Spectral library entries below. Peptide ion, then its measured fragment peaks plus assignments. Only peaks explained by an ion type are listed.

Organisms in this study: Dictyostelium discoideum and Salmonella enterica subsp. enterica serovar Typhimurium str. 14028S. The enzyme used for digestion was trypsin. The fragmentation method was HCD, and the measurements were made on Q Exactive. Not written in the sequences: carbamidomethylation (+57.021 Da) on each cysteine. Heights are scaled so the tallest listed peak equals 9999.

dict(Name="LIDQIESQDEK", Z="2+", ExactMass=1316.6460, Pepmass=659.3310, peakList=[(101.0713, 676, "immonium Q"), (129.1024, 782, "y1-H2O"), (130.0862, 419, "y1-NH3"), (147.1126, 1095, "y1"), (199.1804, 9999, "a2"), (201.1233, 242, "internal ID-CO"), (216.0975, 255, "internal SQ"), (227.1749, 2505, "b2"), (229.1189, 388, "internal ID"), (244.0923, 2256, "internal DQ"), (258.1440, 889, "y2-H2O"), (276.1539, 1213, "y2"), (342.2010, 767, "b3"), (357.1757, 903, "internal IDQ"), (391.1833, 258, "y3"), (460.1649, 256, "internal ESQD"), (470.2607, 984, "b4"), (519.2372, 282, "y4"), (606.2708, 2802, "y5"), (717.2993, 985, "y6-H2O"), (735.3121, 3149, "y6"), (848.3972, 2800, "y7"), (958.4408, 270, "y8-H2O"), (959.4228, 679, "y8-NH3"), (976.4503, 1290, "y8"), (1074.4614, 267, "y9-NH3"), (1091.4843, 5673, "y9")])
Assignment confidence: 0.99

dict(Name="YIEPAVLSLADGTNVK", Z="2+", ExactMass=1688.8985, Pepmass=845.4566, peakList=[(129.1016, 1037, "y1-H2O"), (130.0859, 317, "y1-NH3"), (136.0750, 3952, "immonium Y"), (141.1015, 1090, "internal PA-CO"), (147.1119, 1034, "y1"), (159.0766, 318, "internal GT"), (169.0966, 2776, "internal PA"), (173.1277, 742, "internal LS-CO"), (183.1122, 775, "internal LS-H2O"), (201.1226, 701, "internal LS"), (215.1383, 649, "internal IE-CO"), (243.1328, 901, "internal IE"), (249.1585, 9999, "a2"), (268.1639, 3562, "internal PAV"), (277.1535, 4189, "b2"), (298.1390, 338, "internal EPA"), (360.2230, 636, "y3"), (381.2491, 652, "internal PAVL"), (406.1947, 1002, "b3"), (518.2913, 2595, "y5"), (633.3185, 1267, "y6"), (642.8630, 1282, "y13(2+)"), (704.3539, 2607, "y7"), (817.4360, 1902, "y8"), (904.4695, 4262, "y9"), (1017.5523, 4897, "y10"), (1116.6205, 1665, "y11"), (1187.6510, 527, "y12"), (1284.7111, 4062, "y13")])
Assignment confidence: 0.99

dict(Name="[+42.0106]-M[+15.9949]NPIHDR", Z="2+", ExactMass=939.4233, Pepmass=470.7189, peakList=[(110.0713, 513, "immonium H"), (162.0579, 1049, "a1"), (175.1187, 3003, "y1"), (183.1489, 812, "internal PI-CO"), (190.0528, 9999, "b1"), (211.1432, 311, "internal PI"), (212.1025, 588, "internal NP"), (240.0970, 1027, "b2-CH4SO"), (253.0926, 127, "internal HD"), (286.0854, 208, "b2-H2O"), (290.1453, 1426, "y2"), (304.0956, 1237, "b2"), (310.1689, 623, "y5-H2O(2+)"), (319.1736, 4028, "y5(2+)"), (325.1849, 366, "internal NPI"), (367.6811, 1146, "y6-NH3(2+)"), (376.1951, 1623, "y6(2+)"), (409.1937, 215, "y3-H2O"), (410.1767, 465, "y3-NH3"), (427.2040, 3923, "y3"), (438.7194, 2275, "precursor-CH4SO(2+)"), (462.2031, 869, "precursor-NH3(2+)"), (463.2276, 240, "internal PIHD"), (540.2886, 1455, "y4"), (619.3295, 248, "y5-H2O"), (620.3117, 376, "y5-NH3"), (637.3401, 7367, "y5"), (733.3760, 263, "y6-H2O"), (734.3566, 778, "y6-NH3"), (751.3829, 5385, "y6")])
Assignment confidence: 0.99